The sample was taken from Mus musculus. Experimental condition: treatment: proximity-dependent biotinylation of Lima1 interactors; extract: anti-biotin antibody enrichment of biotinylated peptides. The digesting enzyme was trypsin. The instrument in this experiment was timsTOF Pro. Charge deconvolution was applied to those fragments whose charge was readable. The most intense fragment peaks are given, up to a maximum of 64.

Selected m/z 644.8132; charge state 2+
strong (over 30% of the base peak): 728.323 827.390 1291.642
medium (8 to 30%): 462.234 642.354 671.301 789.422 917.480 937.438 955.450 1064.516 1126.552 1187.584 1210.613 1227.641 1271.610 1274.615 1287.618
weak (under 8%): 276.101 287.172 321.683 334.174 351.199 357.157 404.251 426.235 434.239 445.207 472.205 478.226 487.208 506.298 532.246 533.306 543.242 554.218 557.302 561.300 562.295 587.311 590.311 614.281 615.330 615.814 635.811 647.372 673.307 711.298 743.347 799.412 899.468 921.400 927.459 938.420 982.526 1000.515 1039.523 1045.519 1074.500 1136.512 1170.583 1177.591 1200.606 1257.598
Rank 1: YGLQVGGAAC[Carbamidomethyl]HR (confidence 0.99)
Mods: carbamidomethylation on C10 | Molecular formula: C54H85N19O16S | Calculated mass: 1287.6142 Da | Cleavages seen: 7 of 11 | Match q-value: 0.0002 | Species: Mus musculus | Observed mass: 1287.612 Da | Order not fixed by the main ion series: Y1-L3, C10-R12
What each peak is:
- 472.205: y3
- 543.242: y4
- 614.281: y5
- 671.301: y6
- 728.323: y7
- 827.390: y8
- 955.450: y9
- 478.226: y9++
- 334.174: b3
- 462.234: b4
- 561.300: b5
- 711.298: y7-NH3
- 938.420: y9-NH3
- 445.207: b4-NH3
- 799.412: b9-H2O
- 434.239: a4
- 533.306: a5
- 635.811: precursor-H2O++